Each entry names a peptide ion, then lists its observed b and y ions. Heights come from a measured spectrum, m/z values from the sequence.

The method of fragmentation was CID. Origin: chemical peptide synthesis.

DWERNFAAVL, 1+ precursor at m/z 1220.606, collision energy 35
587.257 3 b4
701.300 2 b5
790.457 17 y7
848.369 1 b6
919.500 4 y8
990.443 6 b8
1089.511 14 b9
1105.579 100 y9

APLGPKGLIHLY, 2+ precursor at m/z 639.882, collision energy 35
282.181 2 b3
295.165 6 y2
339.203 3 b4
432.224 7 y3
436.255 1 b5
470.784 4 y8^2
492.803 64 b10^2
499.295 3 y9^2
545.308 2 y4
549.345 100 b11^2
555.837 6 y10^2
564.350 3 b6
604.364 9 y11^2
621.372 3 b7
715.414 1 y6
734.456 3 b8
847.540 16 b9
940.561 3 y8
984.599 14 b10
997.583 6 y9
1097.683 1 b11
1110.667 2 y10

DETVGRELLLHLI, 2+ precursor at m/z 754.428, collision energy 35
346.124 2 b3
382.245 10 y3
495.329 4 y4
507.267 2 b9^2
563.809 1 b10^2
608.413 2 y5
632.338 100 b11^2
658.315 1 b6
688.880 77 b12^2
696.914 10 y12^2
721.497 1 y6
787.358 2 b7
900.442 6 b8
1013.526 20 b9
1063.662 2 y9
1126.610 62 b10
1263.778 3 y11

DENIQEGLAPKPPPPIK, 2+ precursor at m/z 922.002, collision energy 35
357.250 3 y3
359.120 8 b3
437.281 2 y8^2
454.302 12 y4
472.204 6 b4
472.800 1 y9^2
551.355 8 y5
557.853 1 y11^2
600.262 2 b5
622.374 2 y12^2
648.408 58 y6
686.403 7 y13^2
695.354 1 b13^2
729.305 7 b6
742.945 7 y14^2
743.880 2 b14^2
776.503 4 y7
786.326 3 b7
792.407 1 b15^2
799.967 15 y15^2
848.949 2 b16^2
864.488 18 y16^2
873.556 100 y8
899.411 11 b8
944.593 57 y9
970.448 18 b9
1057.677 8 y10
1114.698 47 y11
1195.595 2 b11
1243.741 26 y12
1292.648 4 b12
1371.799 15 y13
1696.891 1 b16

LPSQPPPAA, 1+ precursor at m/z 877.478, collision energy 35
258.145 3 y3
355.198 17 y4
426.235 2 b4
452.250 100 y5
523.287 4 b5
620.340 2 b6
764.394 2 y8
788.430 7 b8

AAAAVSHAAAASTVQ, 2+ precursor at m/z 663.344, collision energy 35
246.145 6 y2
347.193 10 y3
434.225 60 y4
446.735 3 b11^2
490.251 1 b12^2
505.262 11 y5
540.775 2 b13^2
576.299 12 y6
590.309 13 b14^2
592.307 2 y13^2
608.315 2 b7
627.826 2 y14^2
647.336 3 y7
679.352 2 b8
750.389 13 b9
821.426 21 b10
892.464 100 b11
942.464 2 y10
979.496 30 b12
1080.543 6 b13
1179.612 18 b14

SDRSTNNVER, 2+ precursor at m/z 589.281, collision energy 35
175.119 6 y1
304.162 2 y2
331.149 2 b6^2
359.167 5 b3
403.230 2 y3
446.199 3 b4
488.252 100 y8^2
502.226 1 b9^2
517.273 6 y4
545.765 7 y9^2
547.247 2 b5
631.316 4 y5
661.290 2 b6
732.363 7 y6
775.333 4 b7
819.396 21 y7
874.401 8 b8
975.497 2 y8
1003.444 23 b9

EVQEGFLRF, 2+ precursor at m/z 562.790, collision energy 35
166.086 14 y1
229.118 8 b2
322.187 96 y2
357.177 12 b3
384.706 1 y6^2
435.271 93 y3
448.735 66 y7^2
480.251 91 b8^2
486.219 13 b4
498.269 4 y8^2
543.241 5 b5
582.340 31 y4
639.361 100 y5
690.309 10 b6
768.404 73 y6
803.393 16 b7
896.462 32 y7
959.495 20 b8

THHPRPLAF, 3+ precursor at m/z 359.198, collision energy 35
120.061 19 b2^2
166.086 22 y1
237.123 4 y2
239.114 10 b2
315.167 4 b5^2
350.207 6 y3
350.711 12 y6^2
376.173 6 b3
420.235 16 b7^2
447.260 3 y4
455.754 100 b8^2
487.770 2 y8^2

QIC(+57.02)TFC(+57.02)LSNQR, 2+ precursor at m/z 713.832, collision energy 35
242.150 5 b2
303.178 11 y2
402.181 5 b3
417.220 38 y3
503.228 7 b4
504.252 92 y4
513.245 2 y8^2
593.261 31 y9^2
617.337 35 y5
650.297 30 b5
777.367 100 y6
810.327 5 b6
923.411 13 b7
924.436 43 y7
1010.443 9 b8
1025.483 28 y8
1124.486 5 b9
1185.514 58 y9
1252.545 5 b10

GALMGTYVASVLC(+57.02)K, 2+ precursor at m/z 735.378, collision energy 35
242.150 11 b3
307.143 20 y2
373.190 14 b4
388.720 3 y7^2
420.228 45 y3
430.212 10 b5
470.252 6 y8^2
519.296 40 y4
520.776 12 y9^2
531.260 19 b6
549.287 3 y10^2
606.328 100 y5
614.807 40 y11^2
671.349 46 y12^2
677.365 85 y6
694.323 45 b7
706.867 31 y13^2
776.433 95 y7
793.391 36 b8
864.428 60 b9
939.497 53 y8
951.460 25 b10
1040.544 37 y9
1050.529 23 b11
1097.566 99 y10
1163.613 22 b12
1228.606 19 y11
1323.644 23 b13
1341.691 4 y12

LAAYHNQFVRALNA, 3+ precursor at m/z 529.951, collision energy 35
185.128 12 b2
204.098 3 y2
256.166 2 b3
399.698 3 b7^2
419.229 5 b4
459.761 8 y8^2
473.233 7 b8^2
516.783 4 y9^2
544.320 8 y5
556.288 1 b5
585.312 4 y10^2
600.817 8 b10^2
636.336 5 b11^2
643.389 9 y6
666.844 10 y11^2
670.331 2 b6
692.878 51 b12^2
702.363 100 y12^2
737.881 36 y13^2
749.899 66 b13^2
790.457 3 y7
798.389 1 b7

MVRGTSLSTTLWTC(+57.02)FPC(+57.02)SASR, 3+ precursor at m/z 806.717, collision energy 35
262.151 6 y2
316.663 1 b6^2
333.188 4 y3
339.155 15 y6^2
373.205 2 b7^2
387.217 3 b3
412.690 9 y7^2
416.721 2 b8^2
420.220 8 y4
444.239 4 b4
467.245 2 b9^2
492.705 7 y8^2
517.769 3 b10^2
543.229 16 y9^2
545.286 4 b5
574.311 12 b11^2
580.251 11 y5
632.318 5 b6
636.268 34 y10^2
667.350 27 b12^2
677.304 100 y6
692.810 8 y11^2
717.874 27 b13^2
743.334 25 y12^2
745.403 11 b7
797.889 79 b14^2
824.372 56 y7
832.435 10 b8
837.374 8 y14^2
871.424 38 b15^2
893.916 5 y15^2
919.950 9 b16^2
933.482 5 b9
937.432 3 y16^2
984.403 54 y8
987.956 6 y17^2
999.965 12 b17^2
1016.467 7 y18^2
1034.530 16 b10
1043.481 10 b18^2
1079.000 17 b19^2
1085.450 66 y9
1094.517 2 y19^2
1122.516 10 b20^2
1144.052 4 y20^2
1147.614 28 b11
1271.530 34 y10
1333.693 10 b12
1384.614 3 y11
1434.741 3 b13
1485.661 2 y12
1586.709 1 y13
1594.772 4 b14
1741.840 4 b15

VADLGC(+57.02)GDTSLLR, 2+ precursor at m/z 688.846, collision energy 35
286.140 27 b3
288.203 7 y2
399.224 9 b4
401.287 6 y3
456.245 11 b5
461.227 3 y8^2
488.319 12 y4
489.737 6 y9^2
546.279 11 y10^2
589.367 18 y5
603.793 26 y11^2
616.276 14 b6
639.311 12 y12^2
673.297 3 b7
704.394 9 y6
761.415 45 y7
788.324 7 b8
889.372 5 b9
921.446 41 y8
976.404 2 b10
978.467 100 y9
1089.488 4 b11
1091.551 14 y10
1202.572 7 b12
1206.578 11 y11